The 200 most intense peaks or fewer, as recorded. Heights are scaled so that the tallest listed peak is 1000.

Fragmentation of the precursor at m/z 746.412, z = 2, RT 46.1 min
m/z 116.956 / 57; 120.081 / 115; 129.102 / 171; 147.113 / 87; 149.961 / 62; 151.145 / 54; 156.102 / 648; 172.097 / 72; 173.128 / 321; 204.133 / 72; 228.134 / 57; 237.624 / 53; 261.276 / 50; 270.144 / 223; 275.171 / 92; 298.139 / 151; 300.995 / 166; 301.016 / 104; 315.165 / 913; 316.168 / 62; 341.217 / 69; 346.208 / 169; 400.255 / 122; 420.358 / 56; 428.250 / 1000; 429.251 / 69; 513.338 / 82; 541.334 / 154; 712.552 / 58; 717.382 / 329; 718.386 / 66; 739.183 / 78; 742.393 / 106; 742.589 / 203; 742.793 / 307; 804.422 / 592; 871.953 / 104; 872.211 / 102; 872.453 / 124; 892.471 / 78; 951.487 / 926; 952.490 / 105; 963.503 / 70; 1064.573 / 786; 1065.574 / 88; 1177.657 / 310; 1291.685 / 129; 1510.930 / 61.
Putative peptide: K[Lactyl]NILFSGTNVAAGK
P(correct): 0.90
Mods: lactylation on K1 | Molecular formula: C66H110N18O21 | Theoretical neutral mass: 1490.8093 Da | Explained intensity: 70% | Backbone bonds with an ion: 9 of 13 | Order taken from the database: K1-N2, G7-V10
Annotated peaks: {"428.250": "b3", "951.487": "y10", "315.165": "b2", "1064.573": "y11", "804.422": "y9", "717.382": "y8", "173.128": "a1", "1177.657": "y12", "129.102": "y1-H2O", "346.208": "y4", "541.334": "b4", "298.139": "b2-NH3", "400.255": "a3", "120.081": "Imm-F", "952.490": "y10 M+1", "275.171": "y3", "1065.574": "y11 M+1", "147.113": "y1", "513.338": "a4", "204.133": "y2", "429.251": "b3 M+1", "341.217": "int(NIL)", "718.386": "y8 M+1", "316.168": "b2 M+1", "228.134": "int(NI)"}

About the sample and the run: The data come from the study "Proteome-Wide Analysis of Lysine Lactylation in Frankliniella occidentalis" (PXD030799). Species: Frankliniella sp. BIOUG14947-G11. Recorded for this sample: material: whole insect; extract: anti-lactyllysine immunoaffinity enrichment. The proteins were cleaved with trypsin. The fragmentation method was HCD, and the measurements were made on Q Exactive HF.